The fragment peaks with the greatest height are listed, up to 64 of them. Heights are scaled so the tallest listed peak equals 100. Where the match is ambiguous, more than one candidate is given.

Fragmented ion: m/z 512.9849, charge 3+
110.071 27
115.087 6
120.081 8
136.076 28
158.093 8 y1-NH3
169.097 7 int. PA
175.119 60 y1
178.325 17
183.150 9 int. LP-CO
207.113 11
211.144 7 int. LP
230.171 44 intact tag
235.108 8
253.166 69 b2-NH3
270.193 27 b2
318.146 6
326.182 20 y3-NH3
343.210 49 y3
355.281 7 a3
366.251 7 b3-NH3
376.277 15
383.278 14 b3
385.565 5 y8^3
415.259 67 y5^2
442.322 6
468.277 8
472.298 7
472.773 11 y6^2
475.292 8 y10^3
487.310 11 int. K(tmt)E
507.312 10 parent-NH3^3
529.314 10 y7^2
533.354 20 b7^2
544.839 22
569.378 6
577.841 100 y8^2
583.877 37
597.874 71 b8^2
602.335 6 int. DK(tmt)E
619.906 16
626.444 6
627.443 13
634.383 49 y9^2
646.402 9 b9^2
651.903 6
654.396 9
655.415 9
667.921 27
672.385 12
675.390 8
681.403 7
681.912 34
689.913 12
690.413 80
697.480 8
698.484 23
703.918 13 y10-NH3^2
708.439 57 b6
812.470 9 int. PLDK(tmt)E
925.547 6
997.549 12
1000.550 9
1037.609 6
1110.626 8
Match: LRLPLDK(tmt)EPAR - 0.99
Modified residues: a TMT 6/10/11-plex tag on K7
Chemical formula: C66[13C]4H122N19[15N]O18
Precursor error: -1.4 ppm
Intensity explained: 60%
Cleavages seen: 10 of 10
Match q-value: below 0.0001
Protein match: Plectin (PLEC, Q15149)
Protein positions: 1144-1154
Species: Homo sapiens
Stretches of unproven order: none

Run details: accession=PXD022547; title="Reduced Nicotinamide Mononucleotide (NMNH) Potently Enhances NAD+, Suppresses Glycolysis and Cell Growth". Sample organism: Homo sapiens. Sample details: material: cultured cells. The proteins underwent trypsin digestion. Note that the data were acquired on Orbitrap Fusion Lumos with HCD fragmentation.